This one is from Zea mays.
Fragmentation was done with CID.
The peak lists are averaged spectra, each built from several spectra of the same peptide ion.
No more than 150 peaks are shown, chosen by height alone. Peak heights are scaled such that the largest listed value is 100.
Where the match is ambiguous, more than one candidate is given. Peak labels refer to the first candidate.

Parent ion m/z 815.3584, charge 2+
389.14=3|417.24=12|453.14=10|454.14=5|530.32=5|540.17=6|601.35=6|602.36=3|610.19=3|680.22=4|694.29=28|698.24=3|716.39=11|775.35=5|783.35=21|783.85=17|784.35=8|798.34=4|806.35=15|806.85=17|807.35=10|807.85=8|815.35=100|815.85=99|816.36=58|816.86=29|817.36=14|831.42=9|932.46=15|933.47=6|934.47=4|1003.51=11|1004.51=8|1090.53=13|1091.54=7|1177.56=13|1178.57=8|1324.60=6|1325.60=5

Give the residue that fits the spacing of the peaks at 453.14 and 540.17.
A residue mass of 87.03, that of serine (S), matches the observed gap of 87.03.

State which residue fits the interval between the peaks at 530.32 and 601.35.
A gap of 71.03 fits alanine (A), residue mass 71.04.

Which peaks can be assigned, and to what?
815.35 precursor^2 | 815.85 precursor^2 M+1 | 816.36 precursor^2 M+2 | 816.86 precursor^2 M+3 | 783.35 precursor-CH4SO^2 | 783.85 precursor-CH4SO^2 M+1 | 806.85 precursor-NH3^2 | 932.46 y8 | 806.35 precursor-H2O^2 | 1177.56 y11 | 1090.53 y10 | 417.24 y3 | 716.39 y6 | 1003.51 y9 | 807.35 precursor-NH3^2 M+1 | 453.14 b4 | 831.42 y7 | 1004.51 y9 M+1 | 784.35 precursor-CH4SO^2 M+2 | 1178.57 y11 M+1 | 807.85 precursor-NH3^2 M+2 | 1091.54 y10 M+1 | 1324.60 y12 | 933.47 y8 M+1 | 601.35 y5 | 540.17 b5 | 454.14 b4 M+1 | 530.32 y4 | 1325.60 y12 M+1 | 680.22 b7-H2O | 934.47 y8 M+2 | 602.36 y5 M+1 | 698.24 b7 | 389.14 b4-CH4SO

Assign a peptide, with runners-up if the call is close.
1) M[Oxidation]SAM[Oxidation]SSATDN[Deamidated]AIELR | 0.99

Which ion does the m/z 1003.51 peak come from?
The ion y9 gives the peak at m/z 1003.51; it corresponds to the last 9 residues (ATDNAIELR), charge 1+.